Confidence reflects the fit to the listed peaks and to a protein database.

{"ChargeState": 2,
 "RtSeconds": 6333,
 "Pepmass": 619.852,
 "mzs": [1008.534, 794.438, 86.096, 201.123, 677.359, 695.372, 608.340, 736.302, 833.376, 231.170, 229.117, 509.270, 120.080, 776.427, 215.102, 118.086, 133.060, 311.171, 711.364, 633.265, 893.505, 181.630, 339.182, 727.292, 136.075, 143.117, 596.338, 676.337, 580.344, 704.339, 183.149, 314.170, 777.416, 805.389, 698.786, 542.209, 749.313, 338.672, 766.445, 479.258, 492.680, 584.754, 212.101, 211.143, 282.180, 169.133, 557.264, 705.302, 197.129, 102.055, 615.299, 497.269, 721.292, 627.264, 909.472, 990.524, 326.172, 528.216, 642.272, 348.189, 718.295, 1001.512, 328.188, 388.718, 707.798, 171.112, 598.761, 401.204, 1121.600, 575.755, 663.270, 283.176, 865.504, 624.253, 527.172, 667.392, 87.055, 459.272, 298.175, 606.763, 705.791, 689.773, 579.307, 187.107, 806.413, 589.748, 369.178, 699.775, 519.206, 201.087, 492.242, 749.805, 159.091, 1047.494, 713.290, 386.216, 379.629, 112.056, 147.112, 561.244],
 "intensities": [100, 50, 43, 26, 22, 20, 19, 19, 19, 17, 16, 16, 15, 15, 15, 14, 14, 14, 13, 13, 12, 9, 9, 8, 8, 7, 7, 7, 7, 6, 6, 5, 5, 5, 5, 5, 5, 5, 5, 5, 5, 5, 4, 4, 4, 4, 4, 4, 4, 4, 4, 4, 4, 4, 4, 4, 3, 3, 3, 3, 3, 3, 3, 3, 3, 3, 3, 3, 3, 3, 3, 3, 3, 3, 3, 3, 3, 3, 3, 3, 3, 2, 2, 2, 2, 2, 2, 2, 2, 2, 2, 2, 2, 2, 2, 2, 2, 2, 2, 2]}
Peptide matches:
1. VPTPNVSVVDLV, 98%
Modified residues: none | Molecular formula: C56H95N13O18 | Intensity explained: 59% | Cleavages seen: 9 of 11 | Precursor neutral mass: 1237.689 Da | Peptide ends: one end was not made by the enzyme | Order not shown by the fragments: V1-P2, P4-N5
Ions assigned: imm. L/I = 86.096, imm. N = 87.055, y1 = 118.086, a2 = 169.133, VS internal = 187.107, b2 = 197.129, DL-CO internal = 201.123, PN internal = 212.101, VD internal = 215.102, DL internal = 229.117, y2 = 231.170, b3 = 298.175, PNV internal = 311.171, VVD internal = 314.170, y3-H2O = 328.188, SVVD internal = 401.204, b5-NH3 = 492.242, PNVSV internal = 497.269, b5 = 509.270, a6 = 580.344, PNVSVV internal = 596.338, b6 = 608.340, b7-H2O = 677.359, b7 = 695.372, a8 = 766.445, b8-H2O = 776.427, b8-NH3 = 777.416, b8 = 794.438, b9 = 893.505, b10-H2O = 990.524, b10 = 1008.534

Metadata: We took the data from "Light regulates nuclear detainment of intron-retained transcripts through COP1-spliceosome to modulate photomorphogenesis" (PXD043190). Species of origin: Arabidopsis thaliana. Recorded for this sample: genotype: DCS3 overexpression (HA tag); treatment: immunoprecipitation bait DCS3 (HA tag). Proteolytic enzyme: trypsin. Recorded with HCD fragmentation (instrument: Orbitrap Fusion).